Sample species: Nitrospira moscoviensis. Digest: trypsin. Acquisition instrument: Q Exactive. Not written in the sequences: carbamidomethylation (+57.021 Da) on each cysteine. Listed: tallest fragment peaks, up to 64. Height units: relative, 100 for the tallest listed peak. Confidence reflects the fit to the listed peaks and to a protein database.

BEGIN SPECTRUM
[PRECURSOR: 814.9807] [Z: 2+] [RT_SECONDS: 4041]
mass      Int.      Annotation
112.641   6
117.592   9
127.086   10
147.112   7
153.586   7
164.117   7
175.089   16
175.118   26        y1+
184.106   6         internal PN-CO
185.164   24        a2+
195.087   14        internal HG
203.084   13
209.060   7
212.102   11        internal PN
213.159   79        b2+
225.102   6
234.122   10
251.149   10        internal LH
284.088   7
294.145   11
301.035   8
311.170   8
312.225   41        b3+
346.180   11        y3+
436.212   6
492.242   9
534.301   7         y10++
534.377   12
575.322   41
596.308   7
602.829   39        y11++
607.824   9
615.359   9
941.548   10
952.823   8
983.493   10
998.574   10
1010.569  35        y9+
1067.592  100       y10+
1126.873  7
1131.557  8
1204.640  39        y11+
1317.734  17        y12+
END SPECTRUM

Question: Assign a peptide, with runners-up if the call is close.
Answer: VLVLHGPNLNLLGNR - confident

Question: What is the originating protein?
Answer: 3-dehydroquinate dehydratase (aroQ, A0A0K2GD24), residues 4 to 18.

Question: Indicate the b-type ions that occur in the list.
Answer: b2 and b3.

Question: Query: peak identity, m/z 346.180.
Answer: Assignment for m/z 346.180: y3+, i.e. the last 3 residues (GNR), charge 1+.